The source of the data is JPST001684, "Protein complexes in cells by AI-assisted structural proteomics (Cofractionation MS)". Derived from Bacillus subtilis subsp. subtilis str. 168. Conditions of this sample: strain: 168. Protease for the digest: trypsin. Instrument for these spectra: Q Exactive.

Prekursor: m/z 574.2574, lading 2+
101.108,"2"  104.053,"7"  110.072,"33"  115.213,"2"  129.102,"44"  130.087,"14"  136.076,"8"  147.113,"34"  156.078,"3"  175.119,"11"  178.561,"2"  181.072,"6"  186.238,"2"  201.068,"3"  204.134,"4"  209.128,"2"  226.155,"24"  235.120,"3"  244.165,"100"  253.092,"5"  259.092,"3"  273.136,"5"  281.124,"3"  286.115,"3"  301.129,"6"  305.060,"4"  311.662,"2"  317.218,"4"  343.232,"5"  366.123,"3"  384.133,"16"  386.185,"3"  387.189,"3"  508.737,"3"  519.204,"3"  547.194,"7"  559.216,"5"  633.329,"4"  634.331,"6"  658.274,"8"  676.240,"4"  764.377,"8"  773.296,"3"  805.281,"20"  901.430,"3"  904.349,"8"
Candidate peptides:
* MDHYEEVPK (99%)
Modifications: none
Calculated monoisotopic mass: 1146.5016 Da
Explained intensity: 82%
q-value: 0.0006
Protein match: Elongation factor G (fusA, P80868)
Location: 671-679
Peptide ends: one end was not made by the enzyme
Stretches of unproven order: D2-H3
Marked peaks:
101.108,"2" [imm K]  104.053,"7" [imm M]  110.072,"33" [imm H]  115.213,"2" [?]  129.102,"44" [y1-H2O]  130.087,"14" [y1-NH3]  136.076,"8" [imm Y]  147.113,"34" [y1]  156.078,"3" [?]  175.119,"11" [?]  178.561,"2" [?]  181.072,"6" [?]  186.238,"2" [?]  201.068,"3" [?]  204.134,"4" [?]  209.128,"2" [?]  226.155,"24" [y2-H2O]  235.120,"3" [?]  244.165,"100" [y2]  253.092,"5" [internal DH]  259.092,"3" [internal EE]  273.136,"5" [internal HY-CO]  281.124,"3" [?]  286.115,"3" [?]  301.129,"6" [internal HY]  305.060,"4" [?]  311.662,"2" [?]  317.218,"4" [?]  343.232,"5" [y3]  366.123,"3" [b3-H2O]  384.133,"16" [b3]  386.185,"3" [?]  387.189,"3" [?]  508.737,"3" [y8++]  519.204,"3" [a4]  547.194,"7" [b4]  559.216,"5" [internal HYEE]  633.329,"4" [?]  634.331,"6" [?]  658.274,"8" [?]  676.240,"4" [b5]  764.377,"8" [y6]  773.296,"3" [?]  805.281,"20" [b6]  901.430,"3" [?]  904.349,"8" [b7]